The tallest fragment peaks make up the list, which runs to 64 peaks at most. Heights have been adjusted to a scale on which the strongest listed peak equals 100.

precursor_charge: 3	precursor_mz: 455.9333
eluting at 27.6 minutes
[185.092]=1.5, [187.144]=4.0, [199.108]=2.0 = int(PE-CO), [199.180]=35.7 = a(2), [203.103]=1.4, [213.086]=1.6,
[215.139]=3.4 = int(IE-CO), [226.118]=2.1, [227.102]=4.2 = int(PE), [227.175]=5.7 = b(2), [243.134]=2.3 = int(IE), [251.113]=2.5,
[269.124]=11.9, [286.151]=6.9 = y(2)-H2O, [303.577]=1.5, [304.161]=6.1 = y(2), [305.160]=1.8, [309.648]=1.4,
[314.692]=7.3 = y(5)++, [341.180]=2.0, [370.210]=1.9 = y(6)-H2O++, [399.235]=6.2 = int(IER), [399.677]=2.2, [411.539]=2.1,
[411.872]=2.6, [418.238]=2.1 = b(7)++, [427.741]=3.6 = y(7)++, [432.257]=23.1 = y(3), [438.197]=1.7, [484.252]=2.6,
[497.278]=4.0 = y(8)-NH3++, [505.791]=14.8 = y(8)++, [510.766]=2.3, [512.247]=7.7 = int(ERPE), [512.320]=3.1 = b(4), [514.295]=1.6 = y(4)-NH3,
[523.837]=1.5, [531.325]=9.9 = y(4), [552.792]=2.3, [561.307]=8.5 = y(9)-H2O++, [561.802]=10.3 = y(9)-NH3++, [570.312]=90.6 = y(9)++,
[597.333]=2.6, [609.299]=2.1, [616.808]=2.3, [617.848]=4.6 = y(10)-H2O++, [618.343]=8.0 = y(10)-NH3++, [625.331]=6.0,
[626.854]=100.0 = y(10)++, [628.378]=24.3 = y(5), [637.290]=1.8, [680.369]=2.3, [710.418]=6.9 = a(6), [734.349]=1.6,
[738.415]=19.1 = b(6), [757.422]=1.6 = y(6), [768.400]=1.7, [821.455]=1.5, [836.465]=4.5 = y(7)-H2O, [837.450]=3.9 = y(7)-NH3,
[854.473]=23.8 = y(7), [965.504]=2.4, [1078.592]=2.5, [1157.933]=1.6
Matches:
* LIERPEPVKER, confident, 99%
Modified residues: none | Formula: C60H104N18O18 | Theoretical neutral mass: 1364.7776 Da | Bond coverage: 9 of 10 | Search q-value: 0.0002 | Precursor neutral mass: 1364.778 Da

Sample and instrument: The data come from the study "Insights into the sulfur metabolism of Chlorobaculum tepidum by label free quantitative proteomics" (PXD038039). Source species: Chlorobaculum tepidum TLS. Sample conditions: material: extracellular sulfur globules; time: 20 hours post incubation. Peptides were produced with trypsin as the protease. Which fragmentation method? HCD.